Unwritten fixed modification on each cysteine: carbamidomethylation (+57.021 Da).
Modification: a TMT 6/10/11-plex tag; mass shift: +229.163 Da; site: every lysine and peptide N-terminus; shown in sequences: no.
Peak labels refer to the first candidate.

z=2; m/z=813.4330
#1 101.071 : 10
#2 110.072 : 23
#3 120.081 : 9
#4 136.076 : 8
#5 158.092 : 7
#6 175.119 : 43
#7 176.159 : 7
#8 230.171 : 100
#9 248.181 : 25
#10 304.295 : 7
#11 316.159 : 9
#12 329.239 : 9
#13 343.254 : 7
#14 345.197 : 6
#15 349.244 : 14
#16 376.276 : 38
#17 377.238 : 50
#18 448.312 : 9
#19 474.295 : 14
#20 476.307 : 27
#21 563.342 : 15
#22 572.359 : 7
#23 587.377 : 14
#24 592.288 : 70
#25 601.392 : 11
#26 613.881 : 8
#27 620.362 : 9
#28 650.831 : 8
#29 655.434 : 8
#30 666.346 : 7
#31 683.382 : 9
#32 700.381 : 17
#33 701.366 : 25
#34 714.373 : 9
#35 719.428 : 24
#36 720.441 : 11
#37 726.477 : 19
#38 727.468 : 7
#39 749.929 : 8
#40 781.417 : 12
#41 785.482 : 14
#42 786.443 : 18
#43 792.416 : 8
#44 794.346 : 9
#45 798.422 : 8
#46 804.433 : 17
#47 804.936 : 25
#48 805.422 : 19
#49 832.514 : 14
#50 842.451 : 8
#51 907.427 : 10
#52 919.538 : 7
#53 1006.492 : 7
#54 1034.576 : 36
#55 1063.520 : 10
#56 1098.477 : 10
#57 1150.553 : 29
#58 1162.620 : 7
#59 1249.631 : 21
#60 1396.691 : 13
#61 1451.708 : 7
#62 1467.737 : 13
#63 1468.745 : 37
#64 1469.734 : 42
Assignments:
ion	m/z
y_1 +R	175.119
y_5	592.288
y_7 +SD	794.346
y_8 +L	907.427
y_9 +V	1006.492
y_10 +G	1063.520
y_11 +S	1150.553
y_12 +V	1249.631
b_1 +F	377.238
b_2 +V	476.307
b_3 +S	563.342
b_4 +G	620.362
b_5 +V	719.428
b_6 +L	832.514
b_7 +S	919.538
b_8 +D	1034.576
b_9 +Q	1162.620
y_1-NH3	158.092
y_3-NH3	316.159
a_1	349.244
a_2	448.312
precursor-H2O 2+	804.433
immonium Q	101.071
immonium F	120.081
tag ion	230.171
precursor-H2O 2+ M+1	804.936
Candidate: FVSGVLSDQMSAR
ID confidence: very strong, 99%
PTMs: only the fixed ones; Calculated mass: 1624.8446 Da; Backbone bonds with an ion: 10 of 12; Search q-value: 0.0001; Source protein: Solute carrier family 37 member 4 (Slc37a4, A0A0G2JTY3); Organism: Rattus norvegicus

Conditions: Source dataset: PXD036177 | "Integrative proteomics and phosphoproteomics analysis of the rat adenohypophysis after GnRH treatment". Sample source (organism): Rattus norvegicus. Experimental condition: material: adenohypophysis; multiplexed conditions: negative control and GnRH (gonadorelin) treated. Proteins were digested with trypsin. Which instrument and fragmentation? Q Exactive HF and HCD.